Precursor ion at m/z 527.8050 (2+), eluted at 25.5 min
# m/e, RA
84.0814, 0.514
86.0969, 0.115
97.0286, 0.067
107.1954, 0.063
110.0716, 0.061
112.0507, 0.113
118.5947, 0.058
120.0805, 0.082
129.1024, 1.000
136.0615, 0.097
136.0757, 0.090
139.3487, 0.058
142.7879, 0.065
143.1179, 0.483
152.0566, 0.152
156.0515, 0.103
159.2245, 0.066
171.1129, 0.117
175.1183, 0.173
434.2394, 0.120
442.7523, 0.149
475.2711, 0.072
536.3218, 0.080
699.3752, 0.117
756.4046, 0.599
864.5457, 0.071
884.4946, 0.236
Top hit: AVKGYFTLR 0.99
Modifications: none | Formula: C50H79N13O12 | Calculated mass: 1053.5971 Da | Mass error: -1.6 ppm | Matched intensity: 58% | Bonds covered: 5 of 8 | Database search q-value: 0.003 | Source protein: General transcription factor 3C polypeptide 4 (GTF3C4, Q9UKN8) | Protein positions: 349-357 | Species: Homo sapiens | Measured neutral mass: 1053.595 Da
Matched peaks:
- 84.0814: imm K-17
- 86.0969: imm L/I
- 120.0805: imm F
- 136.0757: imm Y
- 143.1179: a(2)
- 171.1129: b(2)
- 175.1183: y(1)
- 434.2394: y(7)-17(2+)
- 442.7523: y(7)(2+)
- 536.3218: y(4)
- 699.3752: y(5)
- 756.4046: y(6)
- 884.4946: y(7)

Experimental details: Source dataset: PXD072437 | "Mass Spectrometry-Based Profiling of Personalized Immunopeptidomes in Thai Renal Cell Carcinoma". The biological source of the sample is Homo sapiens. Experimental condition: material: kidney tumour tissue; clinical group: renal cell carcinoma; extract: HLA class I immunopeptides (W6/32 immunoprecipitation); fraction: 3. Prep note: protease digestion skipped. What were the spectra measured on? Q Exactive HF.